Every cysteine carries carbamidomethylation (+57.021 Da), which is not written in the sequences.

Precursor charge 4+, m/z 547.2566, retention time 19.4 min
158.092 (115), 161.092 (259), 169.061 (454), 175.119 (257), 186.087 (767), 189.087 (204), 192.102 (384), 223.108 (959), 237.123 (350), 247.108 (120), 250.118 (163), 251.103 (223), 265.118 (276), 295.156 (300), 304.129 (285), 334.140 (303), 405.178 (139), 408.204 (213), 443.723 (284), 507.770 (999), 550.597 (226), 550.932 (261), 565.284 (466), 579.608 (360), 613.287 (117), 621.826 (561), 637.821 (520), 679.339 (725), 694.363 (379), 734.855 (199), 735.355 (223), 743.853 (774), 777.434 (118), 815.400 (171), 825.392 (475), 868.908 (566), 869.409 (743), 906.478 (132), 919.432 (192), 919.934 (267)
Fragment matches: 175.119 (y1), 295.156 (y4 2+), 815.400 (y6), 408.204 (y6 2+), 443.723 (y7 2+), 507.770 (y8 2+), 565.284 (y9 2+), 621.826 (y10 2+), 679.339 (y11 2+), 825.392 (y13 2+), 550.597 (y13 3+), 868.908 (y14 2+), 579.608 (y14 3+), 919.432 (y15 2+), 613.287 (y15 3+), 186.087 (b2), 869.409 (y7-NH3), 734.855 (y12-H2O 2+), 169.061 (b2-NH3), 158.092 (a2), 161.092 (internal TS-CO), 189.087 (internal TS), 223.108 (internal SY-CO), 237.123 (internal YT-CO), 247.108 (internal YT-H2O), 251.103 (internal SY), 265.118 (internal YT), 550.932 (y13 3+ isotope), 735.355 (y12-H2O 2+ isotope), 919.934 (y15 2+ isotope)
Proposed peptide: ANYTSYEN(+0.98)IDKAPEERER
Reliability: firm
Modifications: deamidation on N8; Chemical formula: C92H140N26O36; Calculated monoisotopic mass: 2184.9924 Da; Protein: Elongation factor Tu (tuf, A3DJ00); Protein's organism: Acetivibrio thermocellus; Stretches of unproven order: A1-N2, Y6-E7, P13-E14, E15-E17

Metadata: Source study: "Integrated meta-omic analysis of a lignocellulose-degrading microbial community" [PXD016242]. The sample: organism: SEM1b microbial consortium (Ruminiclostridium thermocellum, Coprothermobacter proteolyticus, Methanothermobacter thermautotrophicus and others); material: cells from culture; medium: spruce cellulose medium; time: 23 h. Protein digestion was performed with trypsin. The mass spectrometer used was Q Exactive, with HCD as the fragmentation method.